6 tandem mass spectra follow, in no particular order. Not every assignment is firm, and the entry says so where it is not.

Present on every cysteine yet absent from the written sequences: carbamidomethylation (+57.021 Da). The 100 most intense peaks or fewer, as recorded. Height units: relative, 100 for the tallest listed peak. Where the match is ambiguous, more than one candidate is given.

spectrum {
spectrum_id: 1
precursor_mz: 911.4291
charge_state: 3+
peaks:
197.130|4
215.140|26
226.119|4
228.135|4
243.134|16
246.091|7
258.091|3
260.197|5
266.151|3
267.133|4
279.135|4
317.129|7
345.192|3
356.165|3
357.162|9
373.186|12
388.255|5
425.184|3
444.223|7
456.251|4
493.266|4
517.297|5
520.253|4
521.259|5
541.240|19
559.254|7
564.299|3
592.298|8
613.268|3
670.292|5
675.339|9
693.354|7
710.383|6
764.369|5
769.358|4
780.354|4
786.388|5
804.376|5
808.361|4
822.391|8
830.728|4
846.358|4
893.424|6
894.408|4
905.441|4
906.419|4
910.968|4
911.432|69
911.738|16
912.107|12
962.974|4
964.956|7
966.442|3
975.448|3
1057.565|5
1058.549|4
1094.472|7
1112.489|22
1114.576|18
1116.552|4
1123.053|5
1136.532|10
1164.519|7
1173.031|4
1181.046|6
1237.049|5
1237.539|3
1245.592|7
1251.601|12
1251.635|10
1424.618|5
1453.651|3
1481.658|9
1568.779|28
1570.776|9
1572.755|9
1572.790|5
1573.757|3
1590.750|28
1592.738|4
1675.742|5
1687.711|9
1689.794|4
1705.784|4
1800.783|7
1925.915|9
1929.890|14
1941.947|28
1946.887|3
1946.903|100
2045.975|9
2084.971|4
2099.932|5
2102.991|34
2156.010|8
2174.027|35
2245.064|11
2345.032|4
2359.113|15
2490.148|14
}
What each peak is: no ion series assigned
Candidate: no peptide assigned
Measured neutral mass: 2731.265 Da

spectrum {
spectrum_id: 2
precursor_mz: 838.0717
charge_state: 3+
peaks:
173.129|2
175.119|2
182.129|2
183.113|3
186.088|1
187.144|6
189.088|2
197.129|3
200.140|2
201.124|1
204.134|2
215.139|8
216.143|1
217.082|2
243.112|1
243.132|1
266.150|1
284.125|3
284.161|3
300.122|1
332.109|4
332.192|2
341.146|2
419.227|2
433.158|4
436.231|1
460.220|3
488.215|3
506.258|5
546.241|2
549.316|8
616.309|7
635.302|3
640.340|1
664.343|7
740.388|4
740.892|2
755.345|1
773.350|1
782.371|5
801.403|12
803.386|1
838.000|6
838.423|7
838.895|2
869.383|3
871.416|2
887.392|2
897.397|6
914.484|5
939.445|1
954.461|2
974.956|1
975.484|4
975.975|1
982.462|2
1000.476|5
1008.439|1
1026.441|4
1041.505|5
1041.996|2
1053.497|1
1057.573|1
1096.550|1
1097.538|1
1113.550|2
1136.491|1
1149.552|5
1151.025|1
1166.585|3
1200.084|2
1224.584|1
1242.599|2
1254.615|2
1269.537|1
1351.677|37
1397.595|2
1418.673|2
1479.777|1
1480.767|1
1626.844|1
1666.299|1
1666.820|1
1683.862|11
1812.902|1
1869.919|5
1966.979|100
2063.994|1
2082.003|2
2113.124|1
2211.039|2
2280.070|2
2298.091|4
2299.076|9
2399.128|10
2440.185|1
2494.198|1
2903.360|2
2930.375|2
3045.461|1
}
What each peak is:
| m/z | ion |
|---|---|
| 175.12 | y1 |
| 187.14 | a2 |
| 189.09 | internal TS |
| 197.13 | b2-H2O |
| 215.14 | b2 |
| 216.14 | b2 M+1 |
| 217.08 | internal SE |
| 284.13 | internal PGE |
| 284.16 | b3-H2O |
| 332.11 | internal SED |
| 341.15 | internal PGEG |
| 433.16 | internal TSED |
| 436.23 | y3 |
| 488.22 | internal PGEGF |
| 546.24 | b5 |
| 549.32 | y4 |
| 616.31 | internal PGEGFK |
| 664.34 | y5 |
| 740.39 | y13++ |
| 740.89 | y13++ M+1 |
| 801.40 | y6 |
| 914.48 | y7 |
| 975.48 | y18-NH3++ |
| 982.46 | b19++ |
| 1041.51 | y19++ |
| 1149.55 | y21++ |
| 1254.62 | y11 |
| 1351.68 | y12 |
| 1479.78 | y13 |
| 1626.84 | y14 |
| 1683.86 | y15 |
| 1812.90 | y16 |
| 1869.92 | y17 |
| 1966.98 | y18 |
| 2063.99 | y19-H2O |
| 2082.00 | y19 |
| 2211.04 | y20 |
| 2280.07 | y21-H2O |
| 2298.09 | y21 |
| 2299.08 | y21 M+1 |
| 2399.13 | y22 |
Candidate: ITSEDPGEGFKPSN[-17.0265]GVLHDLNFR
Probability correct: 70%
Not ruled out: none
Measured neutral mass: 2511.193 Da

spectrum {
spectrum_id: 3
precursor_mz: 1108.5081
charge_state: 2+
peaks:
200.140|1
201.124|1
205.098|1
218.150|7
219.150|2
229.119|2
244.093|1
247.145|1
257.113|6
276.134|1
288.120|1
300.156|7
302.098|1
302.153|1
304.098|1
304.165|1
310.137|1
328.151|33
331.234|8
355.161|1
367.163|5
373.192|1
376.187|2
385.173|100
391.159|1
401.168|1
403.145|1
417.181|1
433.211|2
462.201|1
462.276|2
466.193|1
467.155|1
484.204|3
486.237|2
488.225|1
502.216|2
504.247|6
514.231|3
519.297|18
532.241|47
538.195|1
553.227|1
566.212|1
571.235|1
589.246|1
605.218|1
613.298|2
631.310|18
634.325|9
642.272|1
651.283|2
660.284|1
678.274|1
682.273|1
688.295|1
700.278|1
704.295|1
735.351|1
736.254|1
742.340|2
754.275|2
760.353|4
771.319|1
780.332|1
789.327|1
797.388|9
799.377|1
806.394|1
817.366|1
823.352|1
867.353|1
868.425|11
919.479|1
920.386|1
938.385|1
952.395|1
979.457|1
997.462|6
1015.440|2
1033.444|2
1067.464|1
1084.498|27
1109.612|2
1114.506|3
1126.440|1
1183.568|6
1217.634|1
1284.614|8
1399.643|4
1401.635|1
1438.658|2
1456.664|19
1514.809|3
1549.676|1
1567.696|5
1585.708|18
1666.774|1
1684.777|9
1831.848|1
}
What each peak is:
| m/z | ion |
|---|---|
| 200.14 | y2-H2O |
| 201.12 | y2-NH3 |
| 205.10 | internal GF |
| 218.15 | y2 |
| 219.15 | internal FV-CO |
| 229.12 | a2 |
| 244.09 | internal DAG |
| 247.15 | internal FV |
| 257.11 | b2 |
| 276.13 | internal AGF |
| 288.12 | internal SEA |
| 300.16 | a3 |
| 302.10 | internal EGD |
| 302.15 | internal GMI |
| 304.10 | internal DGM |
| 304.17 | internal GFV |
| 310.14 | b3-H2O |
| 328.15 | b3 |
| 331.23 | y3 |
| 367.16 | b4-H2O |
| 373.19 | internal GMIA |
| 376.19 | internal FVE |
| 385.17 | b4 |
| 391.16 | internal DAGF |
| 401.17 | internal VEGD |
| 403.15 | internal EGDT |
| 417.18 | internal DGMI |
| 433.21 | internal GFVE |
| 462.28 | y4 |
| 504.25 | a5 |
| 514.23 | b5-H2O |
| 519.30 | y5 |
| 532.24 | b5 |
| 613.30 | b6-H2O |
| 631.31 | b6 |
| 634.33 | y6 |
| 742.34 | b7-H2O |
| 760.35 | b7 |
| 797.39 | y7 |
| 868.43 | y8 |
| 979.46 | y9-H2O |
| 997.46 | y9 |
| 1015.44 | b10-H2O |
| 1033.44 | b10 |
| 1067.46 | y10-NH3 |
| 1084.50 | y10 |
| 1114.51 | b11-H2O |
| 1183.57 | y11 |
| 1284.61 | y12 |
| 1399.64 | y13 |
| 1438.66 | y14-H2O |
| 1456.66 | y14 |
| 1567.70 | y15-H2O |
| 1585.71 | y15 |
| 1666.77 | y16-H2O |
| 1684.78 | y16 |
| 1831.85 | y17 |
Candidate: [+27.9949]-IDAGFVEGDTVSEAYDGMIAK
Probability correct: 90%
Not ruled out: none
Chemical formula: C96H146N22O36S; Precursor error: +1.2 ppm; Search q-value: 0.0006; Measured neutral mass: 2215.002 Da

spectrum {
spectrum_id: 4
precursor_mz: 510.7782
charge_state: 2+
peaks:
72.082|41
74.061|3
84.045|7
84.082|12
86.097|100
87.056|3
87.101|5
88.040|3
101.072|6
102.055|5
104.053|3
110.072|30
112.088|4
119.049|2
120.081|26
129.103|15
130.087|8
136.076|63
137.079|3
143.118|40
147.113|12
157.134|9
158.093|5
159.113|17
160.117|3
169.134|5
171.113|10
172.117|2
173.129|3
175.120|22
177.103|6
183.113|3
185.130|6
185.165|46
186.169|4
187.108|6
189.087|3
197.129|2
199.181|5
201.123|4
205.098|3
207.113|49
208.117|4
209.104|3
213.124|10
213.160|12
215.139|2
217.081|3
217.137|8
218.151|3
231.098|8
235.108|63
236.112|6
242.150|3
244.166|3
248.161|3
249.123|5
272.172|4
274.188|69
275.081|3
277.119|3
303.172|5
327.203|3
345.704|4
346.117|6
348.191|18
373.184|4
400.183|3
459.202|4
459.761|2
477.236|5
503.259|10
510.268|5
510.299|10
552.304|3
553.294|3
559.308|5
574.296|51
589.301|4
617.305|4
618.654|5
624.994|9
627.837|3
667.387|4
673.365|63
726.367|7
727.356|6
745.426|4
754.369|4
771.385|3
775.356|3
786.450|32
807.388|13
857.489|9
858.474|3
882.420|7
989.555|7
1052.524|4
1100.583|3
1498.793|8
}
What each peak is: no ion series assigned
Candidate: unidentified
Measured neutral mass: 1019.542 Da

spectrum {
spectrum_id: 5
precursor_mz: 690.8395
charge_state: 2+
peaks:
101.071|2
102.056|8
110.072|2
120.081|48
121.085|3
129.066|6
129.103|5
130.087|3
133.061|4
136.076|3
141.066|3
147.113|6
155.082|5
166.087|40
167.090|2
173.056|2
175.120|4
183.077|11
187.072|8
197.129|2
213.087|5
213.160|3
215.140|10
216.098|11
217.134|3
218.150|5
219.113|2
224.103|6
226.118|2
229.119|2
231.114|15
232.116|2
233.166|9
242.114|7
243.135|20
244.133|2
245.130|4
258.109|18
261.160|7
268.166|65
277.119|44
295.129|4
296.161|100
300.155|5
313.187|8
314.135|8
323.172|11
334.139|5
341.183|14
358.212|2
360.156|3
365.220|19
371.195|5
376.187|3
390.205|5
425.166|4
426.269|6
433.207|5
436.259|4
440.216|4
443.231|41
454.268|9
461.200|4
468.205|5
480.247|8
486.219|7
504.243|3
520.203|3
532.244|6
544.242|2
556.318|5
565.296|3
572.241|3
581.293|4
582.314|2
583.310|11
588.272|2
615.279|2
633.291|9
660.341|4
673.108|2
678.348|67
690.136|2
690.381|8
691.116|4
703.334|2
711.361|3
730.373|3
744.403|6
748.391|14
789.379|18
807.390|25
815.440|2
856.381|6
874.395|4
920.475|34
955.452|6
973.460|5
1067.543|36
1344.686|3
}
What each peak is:
| m/z | ion |
|---|---|
| 101.07 | a2 |
| 102.06 | imm E |
| 120.08 | imm F |
| 121.09 | imm F M+1 |
| 129.07 | b2 |
| 166.09 | y1 |
| 167.09 | y1 M+1 |
| 224.10 | internal PGS-H2O |
| 242.11 | internal PGS |
| 258.11 | b3 |
| 277.12 | y2-H2O |
| 295.13 | y2 |
| 300.16 | internal GEL |
| 341.18 | internal PGSV |
| 360.16 | internal DFP |
| 371.20 | b4 |
| 376.19 | internal LDF |
| 390.21 | y3-H2O |
| 454.27 | internal PGSVL |
| 468.21 | b5-H2O |
| 486.22 | b5 |
| 583.31 | internal PGSVLE |
| 615.28 | b6-H2O |
| 633.29 | b6 |
| 730.37 | y7-H2O |
| 748.39 | y7 |
| 856.38 | b9-H2O |
| 874.40 | b9 |
| 955.45 | b10-H2O |
| 973.46 | b10 |
Candidate: AGELDFPGSVLEF
Probability correct: 99%
Not ruled out: none
Chemical formula: C64H93N13O21; Precursor error: +2.6 ppm; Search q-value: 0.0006; Measured neutral mass: 1379.664 Da; Termini: one end was not made by the enzyme

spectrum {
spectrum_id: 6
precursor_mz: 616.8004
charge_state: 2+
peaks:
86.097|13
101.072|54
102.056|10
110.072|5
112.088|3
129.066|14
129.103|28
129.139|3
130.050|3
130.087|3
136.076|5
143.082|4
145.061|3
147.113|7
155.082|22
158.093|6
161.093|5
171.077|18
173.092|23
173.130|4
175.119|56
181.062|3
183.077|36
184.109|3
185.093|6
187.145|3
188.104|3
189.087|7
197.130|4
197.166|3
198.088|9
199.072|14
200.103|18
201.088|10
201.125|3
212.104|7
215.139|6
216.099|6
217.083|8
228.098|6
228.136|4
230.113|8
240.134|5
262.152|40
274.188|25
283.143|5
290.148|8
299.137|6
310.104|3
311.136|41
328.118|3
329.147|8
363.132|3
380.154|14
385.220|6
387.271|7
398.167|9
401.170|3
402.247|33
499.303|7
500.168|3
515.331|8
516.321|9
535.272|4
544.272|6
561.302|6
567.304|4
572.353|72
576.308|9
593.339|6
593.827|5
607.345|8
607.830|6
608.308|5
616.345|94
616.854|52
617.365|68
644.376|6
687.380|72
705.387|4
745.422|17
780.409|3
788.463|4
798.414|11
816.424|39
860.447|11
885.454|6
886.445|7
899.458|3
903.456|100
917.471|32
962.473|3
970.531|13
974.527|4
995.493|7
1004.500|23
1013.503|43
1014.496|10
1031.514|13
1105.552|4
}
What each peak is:
| m/z | ion |
|---|---|
| 86.10 | imm L/I |
| 101.07 | imm Q |
| 102.06 | a1 |
| 112.09 | imm R-NH3 |
| 158.09 | y1-NH3 |
| 173.09 | a2 |
| 175.12 | y1 |
| 183.08 | b2-H2O |
| 188.10 | internal QS-CO |
| 189.09 | internal SE-CO |
| 198.09 | internal QS-H2O |
| 199.07 | internal SE-H2O |
| 200.10 | internal AQ |
| 201.09 | b2 |
| 216.10 | internal QS |
| 217.08 | internal SE |
| 228.14 | internal QV |
| 274.19 | y2 |
| 311.14 | b3-H2O |
| 329.15 | b3 |
| 385.22 | y3-NH3 |
| 398.17 | b4-H2O |
| 402.25 | y3 |
| 515.33 | y4 |
| 572.35 | y5 |
| 687.38 | y6 |
| 798.41 | y7-H2O |
| 816.42 | y7 |
| 903.46 | y8 |
| 1013.50 | y9-H2O |
| 1031.51 | y9 |
Candidate: EAQSEDGLQVR via the M+1 peak
Probability correct: 99%
Not ruled out: none
Chemical formula: C49H82N16O21; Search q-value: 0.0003; Measured neutral mass: 1231.586 Da (M+1 peak)

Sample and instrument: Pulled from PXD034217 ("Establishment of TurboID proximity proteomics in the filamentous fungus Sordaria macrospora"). Origin (species): Sordaria macrospora. The study establishes TurboID-based proximity labeling (BioID) in the filamentous fungus Sordaria macrospora, using the STRIPAK complex interactor SCI1 as bait. Four biological replicates of a deletion strain complemented with SCI1-TurboID and four of a control strain expressing free TurboID were biotin-boosted, and biotinylated proteins were affinity-enriched and quantified label-free. Digest: trypsin. Mass spectrometer used: Q Exactive HF. Processing: isotope clusters collapsed and converted to charge 1; other peaks left as measured.